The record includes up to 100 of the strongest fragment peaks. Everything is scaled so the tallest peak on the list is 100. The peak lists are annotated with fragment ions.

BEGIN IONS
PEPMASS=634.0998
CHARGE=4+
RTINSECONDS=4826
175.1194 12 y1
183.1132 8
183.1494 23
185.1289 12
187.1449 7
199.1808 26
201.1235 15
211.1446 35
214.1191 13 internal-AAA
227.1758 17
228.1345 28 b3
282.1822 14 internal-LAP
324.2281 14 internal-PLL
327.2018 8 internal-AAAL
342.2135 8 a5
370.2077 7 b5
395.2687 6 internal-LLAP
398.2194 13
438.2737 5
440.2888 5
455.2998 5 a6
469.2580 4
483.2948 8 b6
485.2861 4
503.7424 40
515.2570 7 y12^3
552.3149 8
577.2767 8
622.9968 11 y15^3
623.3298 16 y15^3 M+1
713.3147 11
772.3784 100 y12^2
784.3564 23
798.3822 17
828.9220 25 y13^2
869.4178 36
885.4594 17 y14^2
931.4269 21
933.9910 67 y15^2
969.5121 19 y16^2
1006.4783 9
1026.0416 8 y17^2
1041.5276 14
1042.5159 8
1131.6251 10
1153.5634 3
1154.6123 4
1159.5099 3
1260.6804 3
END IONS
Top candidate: GVAAALLAPLLPEGVKEEEERWR (probable)
Error: +0.0 ppm
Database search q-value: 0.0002
Protein: Formin-binding protein 4 (Fnbp4, Q6ZQ03)
Measured neutral mass: 2532.370 Da
Order taken from the database: G1-A3, P12-W22

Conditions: This one is from Mus musculus. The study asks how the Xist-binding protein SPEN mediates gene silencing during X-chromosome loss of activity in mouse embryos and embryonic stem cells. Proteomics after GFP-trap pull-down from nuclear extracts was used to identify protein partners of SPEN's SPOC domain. Sample details: material: nuclear extract; extract: GFP-trap immunoprecipitate. Proteins were proteolysed with trypsin. Fragment spectra were generated by HCD and measured on Q Exactive HF-X.